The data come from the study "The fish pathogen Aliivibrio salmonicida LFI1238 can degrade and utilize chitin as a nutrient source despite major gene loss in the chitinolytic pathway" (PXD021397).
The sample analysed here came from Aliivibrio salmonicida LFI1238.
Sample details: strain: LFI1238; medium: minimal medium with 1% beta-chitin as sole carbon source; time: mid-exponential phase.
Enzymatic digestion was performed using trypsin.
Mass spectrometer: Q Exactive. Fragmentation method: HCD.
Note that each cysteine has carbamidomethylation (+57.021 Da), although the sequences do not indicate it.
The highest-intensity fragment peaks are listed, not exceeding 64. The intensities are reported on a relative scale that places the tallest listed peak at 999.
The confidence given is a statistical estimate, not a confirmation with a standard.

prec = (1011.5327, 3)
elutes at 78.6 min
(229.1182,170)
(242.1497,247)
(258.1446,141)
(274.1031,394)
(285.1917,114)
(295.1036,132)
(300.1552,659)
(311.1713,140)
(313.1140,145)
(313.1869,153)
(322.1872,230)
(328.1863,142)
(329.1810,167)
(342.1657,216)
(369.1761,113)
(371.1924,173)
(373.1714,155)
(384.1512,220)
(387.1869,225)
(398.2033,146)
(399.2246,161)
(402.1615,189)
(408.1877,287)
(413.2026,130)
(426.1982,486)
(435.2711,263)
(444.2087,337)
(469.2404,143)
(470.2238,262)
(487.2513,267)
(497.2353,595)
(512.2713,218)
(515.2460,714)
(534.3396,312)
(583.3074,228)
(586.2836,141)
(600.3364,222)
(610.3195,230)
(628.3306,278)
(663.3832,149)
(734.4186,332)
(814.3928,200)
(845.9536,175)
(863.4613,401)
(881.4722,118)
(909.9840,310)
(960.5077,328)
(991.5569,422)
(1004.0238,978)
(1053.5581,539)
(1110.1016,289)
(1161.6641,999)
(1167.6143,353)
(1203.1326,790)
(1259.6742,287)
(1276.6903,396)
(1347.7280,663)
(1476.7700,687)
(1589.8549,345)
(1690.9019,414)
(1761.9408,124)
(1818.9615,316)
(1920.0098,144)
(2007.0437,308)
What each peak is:
| m/z | ion |
|---|---|
| 322.19 | y2 +FR |
| 435.27 | y3 +I |
| 534.34 | y4 +V |
| 663.38 | y5 +E |
| 734.42 | y6 +A |
| 863.46 | y7 +E |
| 991.56 | y8 +K |
| 1161.66 | y10 +GL |
| 1276.69 | y11 +N[+0.9840] |
| 1347.73 | y12 +A |
| 1476.77 | y13 +E |
| 1589.85 | y14 +L |
| 1690.90 | y15 +T |
| 845.95 | y15^2+ |
| 1761.94 | y16 +A |
| 881.47 | y16^2+ |
| 1818.96 | y17 +G |
| 909.98 | y17^2+ |
| 1920.01 | y18 +T |
| 960.51 | y18^2+ |
| 2007.04 | y19 +S |
| 1004.02 | y19^2+ |
| 1053.56 | y20^2+ +V |
| 1110.10 | y21^2+ +L |
| 1167.61 | y22^2+ +D |
| 1203.13 | y23^2+ +A |
| 1259.67 | y24^2+ +I |
| 242.15 | b3 +AGL |
| 329.18 | b4 +S |
| 444.21 | b5 +D |
| 515.25 | b6 +A |
| 628.33 | b7 +I |
| 814.39 | b9 +AD |
| 311.17 | b4-18 |
| 426.20 | b5-18 |
| 497.24 | b6-18 |
| 610.32 | b7-18 |
| 487.25 | a6 |
| 600.34 | a7 |
| 229.12 | internal DL |
| 258.14 | internal KE |
| 274.10 | internal SDA |
| 300.16 | internal DAI |
| 328.19 | internal DLV |
| 371.19 | internal DAIA |
| 373.17 | internal GLSD |
| 387.19 | internal LSDA |
| 399.22 | internal ADLV |
Peptide call: AGLSDAIADLVSTGATLEAN[+0.9840]GLKEAEVIFR (99%)
Modified residues: deamidation on N20; Molecular formula: C132H218N34O47; Precursor mass error: +1.6 ppm; Protein match: ATP phosphoribosyltransferase (hisG, B6EJ87); Protein positions: 160-189; Taxon: Aliivibrio salmonicida; Measured neutral mass: 3031.576 Da; Order taken from the database: A1-L3, G21-L22, F29-R30